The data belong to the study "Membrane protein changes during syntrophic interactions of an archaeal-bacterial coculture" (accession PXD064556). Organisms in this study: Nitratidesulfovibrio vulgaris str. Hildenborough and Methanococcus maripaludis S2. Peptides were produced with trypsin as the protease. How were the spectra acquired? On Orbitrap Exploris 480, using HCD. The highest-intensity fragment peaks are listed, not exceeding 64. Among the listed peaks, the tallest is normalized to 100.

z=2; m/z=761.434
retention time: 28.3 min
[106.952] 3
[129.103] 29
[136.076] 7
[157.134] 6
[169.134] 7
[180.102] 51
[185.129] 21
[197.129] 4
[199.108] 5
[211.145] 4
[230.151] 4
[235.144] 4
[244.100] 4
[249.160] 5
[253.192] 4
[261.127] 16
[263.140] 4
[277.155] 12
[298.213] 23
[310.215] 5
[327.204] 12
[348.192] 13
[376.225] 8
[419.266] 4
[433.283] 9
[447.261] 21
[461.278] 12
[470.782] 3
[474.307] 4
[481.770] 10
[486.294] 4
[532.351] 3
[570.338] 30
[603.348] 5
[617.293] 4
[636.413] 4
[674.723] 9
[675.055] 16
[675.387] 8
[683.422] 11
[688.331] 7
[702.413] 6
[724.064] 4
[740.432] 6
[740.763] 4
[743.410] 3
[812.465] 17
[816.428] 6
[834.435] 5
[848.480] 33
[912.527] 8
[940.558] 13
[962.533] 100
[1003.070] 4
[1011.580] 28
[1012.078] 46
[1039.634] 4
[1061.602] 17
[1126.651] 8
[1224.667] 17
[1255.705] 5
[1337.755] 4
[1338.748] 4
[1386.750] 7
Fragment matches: 474.307 y4; 603.348 y5 +E; 702.413 y6 +V; 962.533 y8 +PY; 481.770 y8^2+; 1061.602 y9 +V; 1224.667 y10 +Y; 1337.755 y11 +I; 185.129 b2 +IA; 298.213 b3 +I; 461.278 b4 +Y; 129.103 y1-H2O; 157.134 a2; 433.283 a4; 348.192 internal AIY; 376.225 internal IYV; 447.261 internal AIYV; 617.293 internal PYVEQ; 688.331 internal PYVEQA; 136.076 immonium Y; 1338.748 y11 13C
Interpretation: IAIYVPYVEQAKK
Reliability: highly likely
Molecular formula: C73H116N16O19; Calculated mass: 1520.8603 Da; Share of listed intensity explained: 43%; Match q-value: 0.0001; Organism: Methanococcus maripaludis; Observed mass: 1520.853 Da; Stretches of unproven order: I1-A2, P6-Y7, Q10-K13
Further peaks fit a co-eluting peptide: LM[+15.9949]PTKPLVMESVKEIPQLGR, charge 3, m/z 761.43; its peaks: 261.127 b2; 570.338 y5; 683.422 y6; 812.465 y7; 940.558 y8; 1039.634 y9; 1255.705 y11; 1386.750 y12